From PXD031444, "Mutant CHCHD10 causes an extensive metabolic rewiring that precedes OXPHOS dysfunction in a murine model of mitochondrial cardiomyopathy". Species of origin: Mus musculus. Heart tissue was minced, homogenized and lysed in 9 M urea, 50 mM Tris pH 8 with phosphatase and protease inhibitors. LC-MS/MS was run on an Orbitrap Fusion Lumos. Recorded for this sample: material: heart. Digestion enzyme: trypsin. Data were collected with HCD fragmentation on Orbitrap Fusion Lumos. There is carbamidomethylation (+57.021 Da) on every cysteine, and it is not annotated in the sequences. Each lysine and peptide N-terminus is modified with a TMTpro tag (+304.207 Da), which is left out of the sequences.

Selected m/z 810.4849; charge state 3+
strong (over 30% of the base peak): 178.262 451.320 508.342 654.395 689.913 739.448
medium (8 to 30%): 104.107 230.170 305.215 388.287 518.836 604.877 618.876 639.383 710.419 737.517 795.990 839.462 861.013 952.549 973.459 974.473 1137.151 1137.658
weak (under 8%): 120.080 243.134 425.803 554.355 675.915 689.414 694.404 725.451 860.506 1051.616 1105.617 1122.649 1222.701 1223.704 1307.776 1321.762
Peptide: KIGEAEAAVIEAMGK
Estimated probability: 0.99
Formula: C89[13C]21H188N20[15N]6O31S | Calculated mass: 2428.4181 Da | Intensity explained: 75% | Backbone bonds with an ion: 13 of 14 | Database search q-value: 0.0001 | Source protein: Flotillin-2 (Flot2, Q60634) | Organism: Mus musculus | Neutral mass: 2428.433 Da | Order not shown by the fragments: G3-E4
Peaks accounted for:
689.913	b8++
654.395	b7++
739.448	b9++
508.342	y2
451.320	y1
710.419	y4
618.876	b6++
639.383	y3
839.462	y5
952.549	y6
518.836	b4++
795.990	b10++
861.013	b11++ isotope
305.215	cleaved tag
737.517	b1
1051.616	y7
860.506	b11++
554.355	b5++
1122.649	y8
1105.617	y8-NH3
243.134	int(IE)
1307.776	b7
425.803	b2++